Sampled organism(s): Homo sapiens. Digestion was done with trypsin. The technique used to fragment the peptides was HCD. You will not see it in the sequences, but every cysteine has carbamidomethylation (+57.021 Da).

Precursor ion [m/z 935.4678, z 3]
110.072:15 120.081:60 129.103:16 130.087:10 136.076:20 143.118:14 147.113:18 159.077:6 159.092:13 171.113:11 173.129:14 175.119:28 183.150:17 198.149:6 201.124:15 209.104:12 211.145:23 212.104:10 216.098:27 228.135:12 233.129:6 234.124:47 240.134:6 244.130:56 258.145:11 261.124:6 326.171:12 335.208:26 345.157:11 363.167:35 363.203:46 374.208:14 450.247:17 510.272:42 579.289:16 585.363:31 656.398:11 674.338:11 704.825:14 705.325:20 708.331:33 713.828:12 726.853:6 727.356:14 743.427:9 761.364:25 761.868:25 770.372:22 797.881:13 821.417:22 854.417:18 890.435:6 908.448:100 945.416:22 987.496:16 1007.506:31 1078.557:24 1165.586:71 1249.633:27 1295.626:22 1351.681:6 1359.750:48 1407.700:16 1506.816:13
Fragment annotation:
175.119  y1
450.247  y4
579.289  y5
708.331  y6
821.417  y7
908.448  y8
1078.557  y10
1165.586  y11
1351.681  y13
211.145  b2
374.208  b3
726.853  b12²⁺
770.372  b13²⁺
890.435  y8-H2O
761.364  b13-H2O²⁺
854.417  b15-H2O²⁺
183.150  a2
143.118  internal AV-CO
159.077  internal SA
171.113  internal AV
173.129  internal SI-CO
201.124  internal SI
233.129  internal PY-CO
240.134  internal VSA-H2O
258.145  internal VSA
261.124  internal PY
110.072  imm(H)
120.081  imm(F)
136.076  imm(Y)
727.356  b12²⁺ M+1
761.868  b13-H2O²⁺ M+1
Leading candidate: IPYLEELHLDDNSVSAVSIEEGAFR picked at isotope +1, 90%
Chemical formula: C124H191N31O43
Calculated mass: 2802.3712 Da
Backbone bonds with an ion: 12 of 24
Source protein: Leucine-rich repeat transmembrane protein FLRT3 (FLRT3, Q9NZU0)
Taxon: Homo sapiens
Observed mass: 2803.382 Da (M+1 peak)
Order taken from the database: I1-P2, L4-N12, A16-V17, G22-F24